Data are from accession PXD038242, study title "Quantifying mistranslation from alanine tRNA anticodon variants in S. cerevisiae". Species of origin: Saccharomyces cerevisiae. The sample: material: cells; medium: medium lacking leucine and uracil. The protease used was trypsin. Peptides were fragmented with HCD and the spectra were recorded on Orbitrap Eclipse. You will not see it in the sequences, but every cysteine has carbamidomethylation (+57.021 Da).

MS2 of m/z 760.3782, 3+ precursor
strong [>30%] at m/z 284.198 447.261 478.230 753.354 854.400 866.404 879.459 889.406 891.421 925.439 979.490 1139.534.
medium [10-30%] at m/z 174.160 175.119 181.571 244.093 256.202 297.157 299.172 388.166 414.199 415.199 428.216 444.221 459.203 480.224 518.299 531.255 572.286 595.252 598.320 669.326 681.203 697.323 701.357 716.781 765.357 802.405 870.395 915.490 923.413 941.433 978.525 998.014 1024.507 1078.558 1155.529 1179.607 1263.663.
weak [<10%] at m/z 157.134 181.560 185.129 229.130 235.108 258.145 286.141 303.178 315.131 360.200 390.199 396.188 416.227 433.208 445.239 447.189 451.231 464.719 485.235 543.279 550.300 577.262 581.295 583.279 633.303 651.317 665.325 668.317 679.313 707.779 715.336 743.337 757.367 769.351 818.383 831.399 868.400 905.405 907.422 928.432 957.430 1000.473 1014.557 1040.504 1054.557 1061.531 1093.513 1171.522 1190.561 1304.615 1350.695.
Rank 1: GCK[Acetyl]AINAGGGATTVLTK[Acetyl]DGM[Oxidation]TR (prob. 0.90)
Mods: acetylation on K3, acetylation on K17 and oxidation on M20 | Calculated mass: 2278.1046 Da | Precursor error: +3.6 ppm | Explained intensity: 27% | Cleavages seen: 13 of 21 | Order not fixed by the main ion series: G1-K3, N6-A7, A11-T12, G19-T21
Annotation: y1 (175.12), y4 (480.22), y5 (595.25), y6 (765.36), y7 (866.40), y8 (979.49), y9 (1078.56), y10 (1179.61), b3 (388.17), b4 (459.20), b5 (572.29), b7 (757.37), b10 (928.43), b10++ (464.72), y4-CH4SO (416.23), y5-CH4SO (531.26), y6-CH4SO (701.36), y7-CH4SO (802.41), y8-CH4SO (915.49), y9-CH4SO (1014.56), y9-NH3 (1061.53), b6-H2O (668.32), internal-AIN (299.17)